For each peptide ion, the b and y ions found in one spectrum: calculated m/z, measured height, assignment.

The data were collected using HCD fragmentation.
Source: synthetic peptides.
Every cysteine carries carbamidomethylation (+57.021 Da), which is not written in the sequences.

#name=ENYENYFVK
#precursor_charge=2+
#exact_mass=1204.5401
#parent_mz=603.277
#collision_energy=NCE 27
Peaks
147.113(64) (y1)
244.093(42) (b2)
246.181(40) (y2)
393.250(49) (y3)
407.156(13) (b3)
481.735(33) (y7(2+))
536.199(3) (b4)
538.756(3) (y8(2+))
556.313(41) (y4)
670.356(100) (y5)
799.398(90) (y6)
813.305(1) (b6)
962.462(75) (y7)
1076.505(5) (y8)

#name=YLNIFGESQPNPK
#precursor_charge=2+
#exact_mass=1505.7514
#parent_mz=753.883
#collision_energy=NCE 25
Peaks
147.113(1) (y1)
244.166(15) (y2)
277.155(31) (b2)
358.208(2) (y3)
391.198(96) (b3)
455.261(35) (y4)
502.246(4) (y9(2+))
504.282(26) (b4)
558.788(1) (y10(2+))
583.320(4) (y5)
615.809(6) (y11(2+))
651.350(9) (b5)
670.352(17) (y6)
672.351(2) (y12(2+))
708.372(2) (b6)
799.394(10) (y7)
837.414(3) (b7)
856.416(73) (y8)
924.446(1) (b8)
1003.484(100) (y9)
1052.505(3) (b9)
1116.568(16) (y10)
1230.611(21) (y11)
1263.600(1) (b11)

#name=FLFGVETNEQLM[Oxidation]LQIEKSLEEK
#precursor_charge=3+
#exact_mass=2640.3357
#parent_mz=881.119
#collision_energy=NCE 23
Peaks
261.160(43) (b2)
408.228(11) (b3)
465.250(7) (b4)
564.318(18) (b5)
693.361(7) (b6)
794.408(93) (b7)
802.932(4) (y13(2+))
867.453(7) (y14(2+))
924.475(14) (y15(2+))
974.998(36) (y16(2+))
1039.520(93) (y17(2+))
1089.054(21) (y18(2+))
1117.565(75) (y19(2+))
1191.099(100) (y20(2+))

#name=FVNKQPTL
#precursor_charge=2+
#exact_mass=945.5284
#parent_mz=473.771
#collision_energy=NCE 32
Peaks
132.102(100) (y1)
233.150(45) (y2)
247.144(71) (b2)
330.202(85) (y3)
361.187(84) (b3)
458.261(35) (y4)
489.282(29) (b4)
586.356(20) (y5)
617.341(84) (b5)
700.399(87) (y6)

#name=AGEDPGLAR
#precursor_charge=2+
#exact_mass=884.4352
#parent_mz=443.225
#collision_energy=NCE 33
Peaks
129.066(13) (b2)
175.119(10) (y1)
246.156(5) (y2)
257.161(17) (y5(2+))
258.108(6) (b3)
314.674(1) (y6(2+))
359.240(2) (y3)
373.135(4) (b4)
416.262(13) (y4)
513.314(100) (y5)
628.341(10) (y6)
757.384(3) (y7)
814.405(6) (y8)